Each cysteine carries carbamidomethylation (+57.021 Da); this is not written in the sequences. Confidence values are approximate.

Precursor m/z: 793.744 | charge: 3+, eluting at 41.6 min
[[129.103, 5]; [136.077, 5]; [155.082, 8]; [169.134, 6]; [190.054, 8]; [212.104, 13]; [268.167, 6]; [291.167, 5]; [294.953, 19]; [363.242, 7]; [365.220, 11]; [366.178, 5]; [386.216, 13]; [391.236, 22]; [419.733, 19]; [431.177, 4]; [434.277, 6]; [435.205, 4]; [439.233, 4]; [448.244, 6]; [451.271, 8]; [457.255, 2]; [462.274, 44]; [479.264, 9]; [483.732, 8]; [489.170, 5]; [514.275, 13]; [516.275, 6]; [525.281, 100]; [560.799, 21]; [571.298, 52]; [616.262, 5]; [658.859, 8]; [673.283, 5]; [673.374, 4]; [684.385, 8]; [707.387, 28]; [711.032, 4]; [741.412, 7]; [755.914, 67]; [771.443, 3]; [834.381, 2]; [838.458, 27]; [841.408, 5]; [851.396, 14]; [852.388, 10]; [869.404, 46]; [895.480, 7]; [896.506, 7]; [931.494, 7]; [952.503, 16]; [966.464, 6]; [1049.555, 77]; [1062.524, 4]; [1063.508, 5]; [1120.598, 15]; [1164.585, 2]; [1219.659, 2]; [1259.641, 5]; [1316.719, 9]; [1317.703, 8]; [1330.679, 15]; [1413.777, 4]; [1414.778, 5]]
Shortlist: {"TAEEQGGPVPPPVAPGGPGLGGAPGGR": "secure"}
Theoretical neutral mass: 2378.1979 Da; Matched intensity: 84%; From protein: MAP kinase-activated protein kinase 3 (MAPKAPK3, Q16644); Protein positions: 5-31; Organism: Homo sapiens; Measured neutral mass: 2378.210 Da; Residues the ladder does not order: T1-E4, Q5-G6, P8-V9, P24-R27
Fragment ions:
525.28  y(13)++
1049.56  y(13)
755.91  y(18)++
571.30  y(7)
869.40  b(9)
462.27  PPPVA internal
707.39  y(17)++
838.46  y(10)
391.24  PVPP internal
560.80  y(14)++
419.73  y(10)++
952.50  y(12)
1330.68  b(14)
1120.60  y(14)
851.40  b(9)-H2O
386.22  y(4)
514.28  y(6)
212.10  GGP internal
365.22  PPVA internal
852.39  b(9)-NH3
1316.72  y(16)
479.26  PVAPGG internal
658.86  y(16)++
155.08  b(2)-H2O
684.39  y(8)
741.41  y(9)
895.48  y(11)
268.17  PVA internal
448.24  y(11)++
966.46  b(10)
366.18  PGGPG internal
616.26  b(6)
1414.78  y(17) isotope
1259.64  b(13)
841.41  a(9)
1063.51  b(11)
673.28  b(7)
431.18  b(4)
1413.78  y(17)
457.26  y(5)
1219.66  y(15)

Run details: Organism: Homo sapiens. Tandem mass spectra were obtained by HCD.